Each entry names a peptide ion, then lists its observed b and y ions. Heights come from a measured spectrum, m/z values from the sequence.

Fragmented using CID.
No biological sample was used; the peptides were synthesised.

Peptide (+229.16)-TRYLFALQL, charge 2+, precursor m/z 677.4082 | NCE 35
611.861 : 100 (b8^2) / 1094.656 : 17 (b7) / 547.832 : 15 (b7^2) / 491.290 : 11 (b6^2) / 981.572 : 8 (b6) /
455.771 : 3 (b5^2) / 910.535 : 3 (b5) / 260.160 : 2 (y2) / 763.466 : 2 (b4) / 650.382 : 1 (b3) /
1222.715 : 1 (b8)

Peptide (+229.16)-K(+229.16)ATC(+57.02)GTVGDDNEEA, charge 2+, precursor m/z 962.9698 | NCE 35
732.382 : 100 (b10^2) / 918.446 : 80 (b13^2) / 853.925 : 67 (b12^2) / 674.868 : 63 (b9^2) / 1176.681 : 22 (b7) /
789.403 : 19 (b11^2) / 1077.613 : 16 (b6) / 588.844 : 13 (b7^2) / 587.428 : 12 (b1) / 919.544 : 9 (b4) /
759.513 : 8 (b3) / 617.355 : 7 (b8^2) / 658.465 : 6 (b2) / 1348.729 : 6 (b9) / 1233.703 : 5 (b8) /
976.565 : 4 (b5) / 1463.756 : 4 (b10) / 749.258 : 3 (y7) / 848.327 : 3 (y8) / 1006.396 : 1 (y10) /
1166.427 : 1 (y11) / 1338.511 : 1 (y13)

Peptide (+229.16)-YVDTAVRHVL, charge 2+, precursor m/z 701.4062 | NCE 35
607.329 : 100 (b3) / 795.484 : 77 (y7) / 635.859 : 70 (b9^2) / 586.325 : 29 (b8^2) / 517.795 : 28 (b7^2) /
1009.579 : 17 (y9) / 393.234 : 15 (b1) / 623.399 : 14 (y5) / 910.510 : 12 (y8) / 492.302 : 11 (b2) /
779.414 : 11 (b5) / 878.482 : 10 (b6) / 1034.583 : 10 (b7) / 368.229 : 6 (y3) / 524.330 : 4 (y4) /
694.436 : 3 (y6) / 708.377 : 2 (b4) / 231.170 : 1 (y2) / 455.759 : 1 (y8^2) / 505.293 : 1 (y9^2)

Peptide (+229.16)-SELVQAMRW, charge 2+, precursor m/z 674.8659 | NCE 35
572.821 : 100 (b8^2) / 559.329 : 49 (b3) / 658.397 : 38 (b4) / 786.456 : 36 (b5) / 857.493 : 35 (b6) /
903.487 : 33 (y7) / 446.245 : 32 (b2) / 988.534 : 22 (b7) / 790.403 : 18 (y6) / 563.276 : 15 (y4) /
691.334 : 13 (y5) / 1032.530 : 13 (y8) / 317.202 : 10 (b1) / 492.239 : 6 (y3) / 361.198 : 3 (y2) /
516.768 : 3 (y8^2) / 452.247 : 2 (y7^2) / 205.097 : 1 (y1) / 1144.635 : 1 (b8)

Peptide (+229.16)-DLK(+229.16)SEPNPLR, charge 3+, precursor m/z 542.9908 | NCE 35
516.310 : 100 (b5^2) / 621.858 : 84 (b7^2) / 596.352 : 47 (y5) / 641.888 : 33 (y9^2) / 726.927 : 32 (b9^2) /
670.385 : 24 (b8^2) / 451.789 : 11 (b4^2) / 175.119 : 10 (y1) / 345.197 : 10 (b1) / 408.273 : 7 (b3^2) /
385.256 : 4 (y3) / 564.837 : 4 (b6^2) / 585.346 : 4 (y8^2) / 812.426 : 3 (y7) / 458.281 : 2 (b2) /
725.394 : 2 (y6) / 1031.614 : 2 (b5)